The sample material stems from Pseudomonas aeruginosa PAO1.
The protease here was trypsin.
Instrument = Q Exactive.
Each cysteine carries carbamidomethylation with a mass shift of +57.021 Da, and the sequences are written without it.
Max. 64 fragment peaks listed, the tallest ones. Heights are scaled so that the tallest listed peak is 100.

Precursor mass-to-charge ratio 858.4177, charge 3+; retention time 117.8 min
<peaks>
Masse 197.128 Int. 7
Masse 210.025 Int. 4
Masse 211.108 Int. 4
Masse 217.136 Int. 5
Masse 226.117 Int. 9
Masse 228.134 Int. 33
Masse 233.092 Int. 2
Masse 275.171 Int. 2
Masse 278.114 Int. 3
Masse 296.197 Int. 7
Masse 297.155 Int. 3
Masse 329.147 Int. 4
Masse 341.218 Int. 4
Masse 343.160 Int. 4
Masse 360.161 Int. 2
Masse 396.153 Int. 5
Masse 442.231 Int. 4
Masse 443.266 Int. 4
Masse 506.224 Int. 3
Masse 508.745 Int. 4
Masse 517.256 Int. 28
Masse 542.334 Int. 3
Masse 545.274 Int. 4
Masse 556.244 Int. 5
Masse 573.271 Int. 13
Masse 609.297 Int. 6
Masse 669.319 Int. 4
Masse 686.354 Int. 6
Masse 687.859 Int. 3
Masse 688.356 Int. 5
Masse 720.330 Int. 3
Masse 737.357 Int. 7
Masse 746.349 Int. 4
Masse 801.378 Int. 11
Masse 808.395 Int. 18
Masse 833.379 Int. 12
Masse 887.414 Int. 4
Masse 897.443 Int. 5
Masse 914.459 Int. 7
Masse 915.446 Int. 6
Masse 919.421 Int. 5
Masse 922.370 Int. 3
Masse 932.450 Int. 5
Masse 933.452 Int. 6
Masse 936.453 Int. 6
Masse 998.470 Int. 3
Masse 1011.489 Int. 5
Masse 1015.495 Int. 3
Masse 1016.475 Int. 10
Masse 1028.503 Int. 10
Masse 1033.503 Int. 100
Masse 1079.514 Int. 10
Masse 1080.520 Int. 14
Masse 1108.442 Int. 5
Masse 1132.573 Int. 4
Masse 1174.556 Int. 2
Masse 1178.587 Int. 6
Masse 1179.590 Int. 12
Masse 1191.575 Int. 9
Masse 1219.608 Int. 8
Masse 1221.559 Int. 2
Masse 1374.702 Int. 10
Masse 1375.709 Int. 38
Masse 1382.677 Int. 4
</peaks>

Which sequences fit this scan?
MLDNVIDINYYSVPQAQNSNFK
Conf.: confident, 99%
Competing matches: none found

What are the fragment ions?
197.13 int. VP, 217.14 a2, 226.12 int. PQ, 228.13 int. IN, 278.11 int. NY, 297.16 int. PQA, 329.15 int. DNV, 343.16 int. LDN, 360.16 b3, 442.23 int. LDNV, 506.22 int. DINY, 508.75 y9-NH3 2+, 517.26 y9 2+, 545.27 a5, 556.24 b5-NH3, 573.27 b5, 609.30 y5, 669.32 b6-NH3, 686.35 b6, 720.33 y6-NH3, 737.36 y6, 801.38 b7, 808.40 y7, 897.44 b8-NH3, 914.46 b8, 919.42 y8-NH3, 936.45 y8, 1011.49 b9-NH3, 1015.50 y9-H2O, 1016.48 y9-NH3, 1028.50 b9, 1033.50 y9, 1132.57 y10, 1174.56 b10-NH3, 1191.58 b10, 1219.61 y11, 1382.68 y12

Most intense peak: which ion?
m/z 1033.503 corresponds to y9, i.e. the last 9 residues (PQAQNSNFK), charge 1+.

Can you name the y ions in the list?
y5, y6, y7, y8, y9, y10, y11 and y12.

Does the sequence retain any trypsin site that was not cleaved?
None.